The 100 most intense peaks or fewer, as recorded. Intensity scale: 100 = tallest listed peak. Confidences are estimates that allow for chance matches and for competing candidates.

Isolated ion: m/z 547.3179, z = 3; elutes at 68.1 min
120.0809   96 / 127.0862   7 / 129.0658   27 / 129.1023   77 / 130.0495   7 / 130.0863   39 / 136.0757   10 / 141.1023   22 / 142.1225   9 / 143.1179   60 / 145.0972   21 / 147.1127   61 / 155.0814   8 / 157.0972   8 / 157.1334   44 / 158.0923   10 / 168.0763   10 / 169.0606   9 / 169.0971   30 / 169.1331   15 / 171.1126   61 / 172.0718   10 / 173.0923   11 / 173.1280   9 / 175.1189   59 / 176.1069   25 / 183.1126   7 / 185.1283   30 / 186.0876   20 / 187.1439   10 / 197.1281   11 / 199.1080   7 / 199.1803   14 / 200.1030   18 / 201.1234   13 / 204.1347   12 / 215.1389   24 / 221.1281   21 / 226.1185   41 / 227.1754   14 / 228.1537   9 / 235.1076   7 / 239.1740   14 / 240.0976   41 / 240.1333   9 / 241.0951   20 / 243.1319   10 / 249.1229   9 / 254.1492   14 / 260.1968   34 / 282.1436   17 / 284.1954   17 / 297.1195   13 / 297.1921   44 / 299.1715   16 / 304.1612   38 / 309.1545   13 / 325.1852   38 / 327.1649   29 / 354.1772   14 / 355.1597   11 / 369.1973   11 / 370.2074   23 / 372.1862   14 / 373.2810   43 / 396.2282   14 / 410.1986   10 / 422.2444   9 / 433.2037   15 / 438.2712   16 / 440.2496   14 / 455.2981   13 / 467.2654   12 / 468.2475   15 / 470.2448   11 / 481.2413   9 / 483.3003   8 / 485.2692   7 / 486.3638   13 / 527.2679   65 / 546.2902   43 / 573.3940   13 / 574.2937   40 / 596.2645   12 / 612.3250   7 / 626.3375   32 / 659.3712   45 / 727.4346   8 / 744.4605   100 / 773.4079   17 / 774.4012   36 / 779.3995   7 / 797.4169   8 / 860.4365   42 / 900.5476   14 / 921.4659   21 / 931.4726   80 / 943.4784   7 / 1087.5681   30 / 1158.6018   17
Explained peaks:
147.1127  y1
260.1968  y2
373.2810  y3
187.1439  y3++
486.3638  y4
573.3940  y5
744.4605  y7
900.5476  y9
185.1283  b2
370.2074  b4
797.4169  b8
129.1023  y1-H2O
130.0863  y1-NH3
727.4346  y7-NH3
779.3995  b8-H2O
157.1334  a2
299.1715  internal QGI
372.1862  internal GNSI
Ranked matches:
  LAQGIEQGVGNSILIK (confident, 99%)
Modifications: none; Monoisotopic mass: 1638.9305 Da; Mass error: +0.9 ppm; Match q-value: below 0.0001; Protein match: Enolase (eno, A0A0B6AWN1); Observed mass: 1638.932 Da; Residues the ladder does not order: L1-A2, Q3-G4, I5-Q7, G10-N11
Looks chimeric with: VAITPAGVASFVGTGHR, charge 3, m/z 547.30; its peaks: b2 171.1126, y1 175.1189, b3 284.1954, y3 369.1973, y4 470.2448, y5 527.2679, y6 626.3375, y7 773.4079, y8 860.4365, y9 931.4726, y11 1087.5681, y12 1158.6018

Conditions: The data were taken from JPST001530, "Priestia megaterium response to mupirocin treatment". Species of origin: Priestia megaterium NBRC 15308 = ATCC 14581. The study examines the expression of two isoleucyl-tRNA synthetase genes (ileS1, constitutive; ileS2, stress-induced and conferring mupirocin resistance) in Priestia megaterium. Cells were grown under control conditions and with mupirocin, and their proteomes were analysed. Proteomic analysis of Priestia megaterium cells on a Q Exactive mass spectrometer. The sample: strain: NBRC 15308 (ATCC 14581). Enzymatic digestion was performed using trypsin. The instrument was Q Exactive.